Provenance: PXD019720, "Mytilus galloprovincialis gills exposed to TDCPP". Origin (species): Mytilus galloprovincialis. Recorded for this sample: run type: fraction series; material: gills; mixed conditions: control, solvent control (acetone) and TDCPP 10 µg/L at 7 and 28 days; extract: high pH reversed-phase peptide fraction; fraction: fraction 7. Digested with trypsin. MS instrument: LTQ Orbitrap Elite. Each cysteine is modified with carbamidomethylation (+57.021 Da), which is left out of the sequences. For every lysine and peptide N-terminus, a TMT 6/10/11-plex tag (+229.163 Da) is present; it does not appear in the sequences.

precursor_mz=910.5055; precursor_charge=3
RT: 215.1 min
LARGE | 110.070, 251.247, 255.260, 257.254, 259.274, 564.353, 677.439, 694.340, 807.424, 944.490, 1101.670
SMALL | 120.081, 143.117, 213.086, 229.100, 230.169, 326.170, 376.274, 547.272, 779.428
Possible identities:
1) GMEFLHTLEPMIPDLVITSK	90%
Modifications: only the fixed ones
Formula: C119[13C]8H207N25[15N]2O34S2
Monoisotopic mass: 2728.4949 Da
Backbone bonds with an ion: 8 of 19
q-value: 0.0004
Source protein: Integrin-linked kinase (MGAL_10B056091, A0A8B6DHU9)
Measured neutral mass: 2728.495 Da
Matched peaks: H immonium at 110.070 | F immonium at 120.081 | int(PD) at 213.086 | int(PM) at 229.100 | whole tag at 230.169 | int(IPD) at 326.170 | y1 at 376.274 | b3 at 547.272 | y3 at 564.353 | y4 at 677.439 | b4 at 694.340 | a5 at 779.428 | b5 at 807.424 | b6 at 944.490 | y8 at 1101.670